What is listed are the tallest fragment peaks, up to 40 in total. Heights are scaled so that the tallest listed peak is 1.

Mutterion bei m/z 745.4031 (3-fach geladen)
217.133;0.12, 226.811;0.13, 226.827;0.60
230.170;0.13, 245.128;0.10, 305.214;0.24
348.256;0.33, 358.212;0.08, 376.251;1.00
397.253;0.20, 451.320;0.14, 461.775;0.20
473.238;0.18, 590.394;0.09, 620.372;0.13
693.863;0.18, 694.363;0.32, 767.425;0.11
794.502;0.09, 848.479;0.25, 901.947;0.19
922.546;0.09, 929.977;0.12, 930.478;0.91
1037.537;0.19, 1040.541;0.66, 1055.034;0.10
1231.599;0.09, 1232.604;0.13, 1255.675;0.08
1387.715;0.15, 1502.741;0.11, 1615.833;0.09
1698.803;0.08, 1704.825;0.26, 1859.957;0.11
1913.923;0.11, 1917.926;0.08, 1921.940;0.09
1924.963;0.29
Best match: (tmtpro)-APFLDMAFDEWRK(tmtpro) (0.99)
PTMs: a TMTpro tag on the N-terminus and a TMTpro tag on K13
Elemental formula: C92[13C]14H158N20[15N]4O26S
Calculated monoisotopic mass: 2233.1851 Da
Mass error: +1.1 ppm
Cleavages seen: 7 of 12
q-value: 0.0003
Assignments: 305.214 = whole tag; 348.256 = a1; 358.212 = internal-PFL; 376.251 = b1; 397.253 = y3^2; 451.320 = y1; 461.775 = y4^2; 473.238 = internal-PFLD; 590.394 = y2-17; 620.372 = b3; 693.863 = y8^2; 848.479 = b5; 922.546 = y4; 929.977 = y12^2; 1255.675 = y7

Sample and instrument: Digest: trypsin. Instrument for these spectra: Orbitrap Fusion Lumos.